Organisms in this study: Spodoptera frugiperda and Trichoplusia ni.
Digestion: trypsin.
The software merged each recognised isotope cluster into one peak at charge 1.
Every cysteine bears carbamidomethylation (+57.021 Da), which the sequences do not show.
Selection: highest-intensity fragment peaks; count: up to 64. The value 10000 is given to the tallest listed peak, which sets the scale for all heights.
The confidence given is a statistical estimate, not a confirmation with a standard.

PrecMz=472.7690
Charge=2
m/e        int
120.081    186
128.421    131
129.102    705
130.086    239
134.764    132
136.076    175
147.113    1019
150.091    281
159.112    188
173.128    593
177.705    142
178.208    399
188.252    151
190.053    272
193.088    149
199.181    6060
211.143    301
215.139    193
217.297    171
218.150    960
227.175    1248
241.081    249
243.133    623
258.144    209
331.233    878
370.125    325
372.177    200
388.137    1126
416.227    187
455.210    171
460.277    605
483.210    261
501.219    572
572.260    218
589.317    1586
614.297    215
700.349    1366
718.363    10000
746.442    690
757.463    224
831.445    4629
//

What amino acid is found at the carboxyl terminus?
K = lysine.

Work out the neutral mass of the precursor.
M = (m/z − 1.00728) × 2 = 943.523 Da.

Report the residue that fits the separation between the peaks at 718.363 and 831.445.
A difference of 113.082 is observed; it matches leucine or isoleucine (L/I), residue mass 113.084.

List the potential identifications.
LLEEELAK 0.99

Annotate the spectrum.
y1 = 147.113, y2 = 218.150, y3 = 331.233, y4 = 460.277, y5 = 589.317, y6 = 718.363, y7 = 831.445, y7²⁺ = 416.227, b2 = 227.175, b5 = 614.297, y1-H2O = 129.102, y1-NH3 = 130.086, y6-H2O = 700.349, a2 = 199.181, int(LE-CO) = 215.139, int(LE) = 243.133, int(EEE-H2O) = 370.125, int(LEE) = 372.177, int(EEE) = 388.137, int(LEEE) = 501.219

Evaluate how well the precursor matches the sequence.
A theoretical m/z of 472.7686 puts the error at +0.9 ppm.

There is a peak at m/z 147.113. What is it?
The ion observed at m/z 147.113 is y1. It represents the last residue (K), charge 1+.

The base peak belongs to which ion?
The annotation at m/z 718.363 is y6, which stands for the last 6 residues (EEELAK), charge 1+.

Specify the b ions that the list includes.
b2 and b5.